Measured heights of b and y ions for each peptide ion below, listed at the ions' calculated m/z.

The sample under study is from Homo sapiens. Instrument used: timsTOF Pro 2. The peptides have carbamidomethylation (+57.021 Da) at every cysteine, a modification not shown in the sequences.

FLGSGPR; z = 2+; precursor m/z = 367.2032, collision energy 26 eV
[
586.331		40 y6
473.247		100 y5
416.225		12 y4
329.193		12 y3
261.160		7 b2
]

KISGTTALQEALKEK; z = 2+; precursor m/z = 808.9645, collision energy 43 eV
[
1375.743		41 y13
1341.774		8 b13
1231.689		33 y11
1213.679		94 b12
1029.594		24 y9
1029.557		27 b10
958.557		72 y8
845.473		100 y7
772.456		73 b8
588.372		64 y5
588.335		56 b6
242.186		94 b2
]

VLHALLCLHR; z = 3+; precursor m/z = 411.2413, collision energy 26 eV
[
1019.557		34 y8
882.498		26 y7
811.461		56 y6
807.455		25 b7
698.377		35 y5
647.424		41 b6
585.293		100 y4
566.824		43 y9(2+)
534.340		62 b5
510.282		46 y8(2+)
425.262		78 y3
421.256		23 b4
406.234		48 y6(2+)
350.219		47 b3
349.692		53 y5(2+)
312.178		47 y2
]

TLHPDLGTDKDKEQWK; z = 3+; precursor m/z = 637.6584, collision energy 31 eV
[
1234.606		2 y10
1193.580		4 b11
1177.585		12 y9
1078.553		3 b10
1076.537		7 y8
961.510		6 y7
950.458		9 b9
882.931		6 b15(2+)
848.918		23 y14(2+)
835.431		12 b8
833.415		17 y6
789.892		10 b14(2+)
780.389		100 y13(2+)
734.383		8 b7
731.862		9 y12(2+)
725.862		9 b13(2+)
718.388		13 y5
677.362		9 b6
674.349		19 y11(2+)
661.341		8 b12(2+)
617.807		12 y10(2+)
597.293		12 b11(2+)
590.293		14 y4
589.296		16 y9(2+)
564.278		9 b5
481.259		12 y7(2+)
461.251		10 y3
418.219		11 b8(2+)
417.211		10 y6(2+)
352.198		19 b3
333.192		7 y2
215.139		18 b2
]

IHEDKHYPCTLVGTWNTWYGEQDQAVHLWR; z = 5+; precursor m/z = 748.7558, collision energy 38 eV
[
1493.721		23 b12
1416.130		38 b23(2+)
1358.616		5 b22(2+)
1338.655		26 y11
1152.591		29 y9
1120.023		36 b18(2+)
1026.983		39 b17(2+)
1024.532		37 y8
976.460		56 b16(2+)
951.948		64 y15(2+)
923.437		64 b7
919.438		55 b15(2+)
909.505		16 y7
894.926		46 y14(2+)
844.402		52 y13(2+)
826.398		71 b14(2+)
781.447		41 y6
775.875		35 b13(2+)
760.374		32 b6
751.363		85 y12(2+)
747.364		59 b12(2+)
710.410		100 y5
697.830		79 b11(2+)
669.831		82 y11(2+)
641.320		32 y10(2+)
641.288		81 b10(2+)
611.341		95 y4
576.799		46 y9(2+)
495.220		37 b4
474.282		54 y3
380.193		56 b3
361.198		45 y2
]

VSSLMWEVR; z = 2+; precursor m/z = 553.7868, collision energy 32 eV
[
1007.498		49 y8
920.466		74 y7
833.434		96 y6
720.350		100 y5
704.344		86 b6
589.309		72 y4
274.140		86 b3
]

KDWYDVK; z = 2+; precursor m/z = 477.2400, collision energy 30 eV
[
825.378		92 y6
807.367		39 b6
710.351		35 y5
708.299		100 b5
593.272		38 b4
524.271		31 y4
430.208		58 b3
361.208		38 y3
]

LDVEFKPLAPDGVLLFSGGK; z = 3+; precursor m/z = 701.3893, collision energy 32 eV
[
1370.768		24 y14
1282.668		4 b12
1160.631		35 y12
1089.594		47 y11
1013.567		28 b9
995.038		58 y19(2+)
992.541		29 y10
978.527		32 b19(2+)
942.529		39 b8
937.525		86 y18(2+)
887.991		51 y17(2+)
877.990		39 b16(2+)
877.514		11 y9
829.445		24 b7
823.469		42 y16(2+)
820.493		17 y8
749.935		41 y15(2+)
747.914		29 b14(2+)
732.393		19 b6
721.424		63 y7
691.372		57 b13(2+)
685.888		54 y14(2+)
641.838		42 b12(2+)
608.340		32 y6
604.298		34 b5
580.819		100 y12(2+)
545.301		55 y11(2+)
495.256		93 y5
457.229		36 b4
348.188		51 y4
328.187		53 b3
]

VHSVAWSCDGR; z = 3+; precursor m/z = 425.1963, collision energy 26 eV
[
780.309		31 y6
767.383		41 b7
680.352		24 b6
594.230		100 y5
507.198		72 y4
494.272		41 b5
423.235		90 b4
347.167		61 y3
]

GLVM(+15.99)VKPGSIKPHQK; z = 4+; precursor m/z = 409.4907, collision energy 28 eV
[
1119.663		19 y10
991.568		47 y9
894.516		100 y8
837.494		27 y7
683.387		30 y12(2+)
637.378		30 y5
509.283		37 y4
496.288		46 y9(2+)
447.761		46 y8(2+)
412.230		30 y3
275.171		44 y2
270.181		40 b3
]

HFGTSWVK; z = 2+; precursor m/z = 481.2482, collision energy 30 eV
[
824.430		61 y7
815.383		53 b7
716.315		100 b6
677.362		100 y6
620.340		39 y5
530.236		61 b5
519.293		57 y4
432.261		54 y3
285.135		39 b2
]

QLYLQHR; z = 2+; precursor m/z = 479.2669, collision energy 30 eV
[
829.468		99 y6
716.384		82 y5
553.320		100 y4
440.236		88 y3
405.213		100 b3
312.178		86 y2
]

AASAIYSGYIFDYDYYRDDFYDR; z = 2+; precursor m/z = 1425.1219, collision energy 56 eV
[
1312.559		95 y9
1259.594		87 b12
884.415		63 b9
664.330		37 b7
600.278		100 y4
]